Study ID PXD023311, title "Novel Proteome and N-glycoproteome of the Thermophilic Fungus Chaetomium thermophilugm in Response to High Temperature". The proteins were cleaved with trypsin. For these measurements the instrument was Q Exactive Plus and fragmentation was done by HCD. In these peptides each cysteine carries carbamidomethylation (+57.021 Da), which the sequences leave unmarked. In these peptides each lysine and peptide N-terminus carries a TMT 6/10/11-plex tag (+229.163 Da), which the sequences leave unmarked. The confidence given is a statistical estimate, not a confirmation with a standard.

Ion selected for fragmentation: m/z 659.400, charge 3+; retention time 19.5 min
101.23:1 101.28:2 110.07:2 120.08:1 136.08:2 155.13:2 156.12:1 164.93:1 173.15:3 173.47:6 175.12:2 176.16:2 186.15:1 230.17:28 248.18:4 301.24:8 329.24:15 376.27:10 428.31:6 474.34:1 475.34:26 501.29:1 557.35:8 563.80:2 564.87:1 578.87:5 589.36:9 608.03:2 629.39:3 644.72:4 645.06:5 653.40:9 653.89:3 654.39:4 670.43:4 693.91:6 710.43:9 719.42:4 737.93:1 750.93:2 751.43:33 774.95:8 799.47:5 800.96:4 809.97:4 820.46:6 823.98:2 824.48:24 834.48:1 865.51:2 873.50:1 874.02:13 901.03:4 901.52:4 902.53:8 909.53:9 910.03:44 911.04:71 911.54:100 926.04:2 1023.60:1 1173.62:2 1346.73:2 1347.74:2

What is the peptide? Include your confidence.
1) VVELEKTEDVK (prob. 0.99)

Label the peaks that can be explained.
751.43 -> b9++, 230.17 -> tag ion, 475.34 -> y2, 824.48 -> y10++, 329.24 -> b1, 376.27 -> y1, 710.43 -> y8++, 589.36 -> y6++, 653.40 -> parent-H2O+++, 557.35 -> b3, 301.24 -> a1, 774.95 -> y9++, 428.31 -> b2, 820.46 -> y5, 693.91 -> b8++, 799.47 -> b5, 578.87 -> b6++, 719.42 -> y4, 800.96 -> b10++, 654.39 -> y7++ M+1, 670.43 -> b4, 653.89 -> y7++, 629.39 -> b7++

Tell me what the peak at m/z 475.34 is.
The signal at m/z 475.34 is annotated y2: the last 2 residues (VK), charge 1+.

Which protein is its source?
60S ribosomal protein L20 (CTHT_0056900, G0SCE2, Chaetomium thermophilum), residues 126 to 136.